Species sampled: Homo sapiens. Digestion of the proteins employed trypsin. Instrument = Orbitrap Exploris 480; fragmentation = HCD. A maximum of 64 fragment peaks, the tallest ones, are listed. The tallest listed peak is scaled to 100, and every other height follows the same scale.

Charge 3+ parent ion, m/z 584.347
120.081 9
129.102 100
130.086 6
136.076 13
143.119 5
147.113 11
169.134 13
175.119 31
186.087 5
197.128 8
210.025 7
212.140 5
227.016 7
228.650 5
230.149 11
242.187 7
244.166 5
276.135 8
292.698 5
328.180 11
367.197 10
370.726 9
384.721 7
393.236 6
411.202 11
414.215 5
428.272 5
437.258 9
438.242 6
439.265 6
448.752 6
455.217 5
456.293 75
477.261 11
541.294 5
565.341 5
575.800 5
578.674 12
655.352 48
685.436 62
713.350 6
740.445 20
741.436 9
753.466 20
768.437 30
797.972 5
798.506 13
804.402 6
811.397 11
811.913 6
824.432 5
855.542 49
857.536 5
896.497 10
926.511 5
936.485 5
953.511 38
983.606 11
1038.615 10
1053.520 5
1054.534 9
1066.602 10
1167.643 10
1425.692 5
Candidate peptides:
1. [+57.0215]-VLRDNIQGITKPAIR (confidence 80%)
Annotation: 175.119 -> y1, 456.293 -> y4, 228.650 -> y4++, 292.698 -> y5++, 685.436 -> y6, 855.542 -> y8, 428.272 -> y8++, 983.606 -> y9, 741.436 -> y13++, 797.972 -> y14++, 655.352 -> b5, 328.180 -> b5++, 768.437 -> b6, 384.721 -> b6++, 896.497 -> b7, 448.752 -> b7++, 953.511 -> b8, 477.261 -> b8++, 1066.602 -> b9, 1167.643 -> b10, 439.265 -> y4-NH3, 936.485 -> b8-NH3, 129.102 -> a1, 242.187 -> a2, 740.445 -> a6, 578.674 -> prec-NH3+++, 186.087 -> QG internal, 212.140 -> TK-H2O internal, 230.149 -> TK internal